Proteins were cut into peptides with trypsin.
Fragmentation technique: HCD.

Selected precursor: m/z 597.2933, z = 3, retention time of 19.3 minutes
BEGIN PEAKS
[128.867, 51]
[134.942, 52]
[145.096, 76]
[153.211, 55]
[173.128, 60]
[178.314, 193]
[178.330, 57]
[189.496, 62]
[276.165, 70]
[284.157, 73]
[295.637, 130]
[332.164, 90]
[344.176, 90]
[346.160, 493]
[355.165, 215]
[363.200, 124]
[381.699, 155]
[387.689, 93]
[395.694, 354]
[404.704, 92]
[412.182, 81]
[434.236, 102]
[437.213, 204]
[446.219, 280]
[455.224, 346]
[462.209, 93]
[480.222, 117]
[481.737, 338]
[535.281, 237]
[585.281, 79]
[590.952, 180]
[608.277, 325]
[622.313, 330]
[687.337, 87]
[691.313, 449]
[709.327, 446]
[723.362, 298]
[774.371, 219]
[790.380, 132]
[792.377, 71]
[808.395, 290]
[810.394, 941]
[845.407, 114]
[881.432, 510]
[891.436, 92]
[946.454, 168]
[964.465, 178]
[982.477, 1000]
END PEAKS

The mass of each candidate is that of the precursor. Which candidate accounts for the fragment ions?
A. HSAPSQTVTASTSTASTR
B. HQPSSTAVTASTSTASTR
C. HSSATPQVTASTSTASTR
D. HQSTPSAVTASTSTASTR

A: HSAPSQTVTASTSTASTR. The matched b and y ions number 16 for A, 14 for B, 14 for C and 14 for D.

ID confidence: 99%
Labelled peaks: y2 +TR 276.165 | y3 +S 363.200 | y4 +A 434.236 | y5 +T 535.281 | y6 +S 622.313 | y7 +T 723.362 | y8 +S 810.394 | y9 +A 881.432 | y10 +T 982.477 | b5 480.222 | b6 +Q 608.277 | b7 +T 709.327 | b7^2 355.165 | b8 +V 808.395 | b8^2 404.704 | b9^2 +T 455.224 | y8-18 792.377 | y10-18 964.465 | b5-18 462.209 | b6-18^2 295.637 | b7-18 691.313 | b7-18^2 346.160 | b8-18 790.380 | b8-18^2 395.694 | b9-18 891.436 | b9-18^2 446.219 | b10-18^2 481.737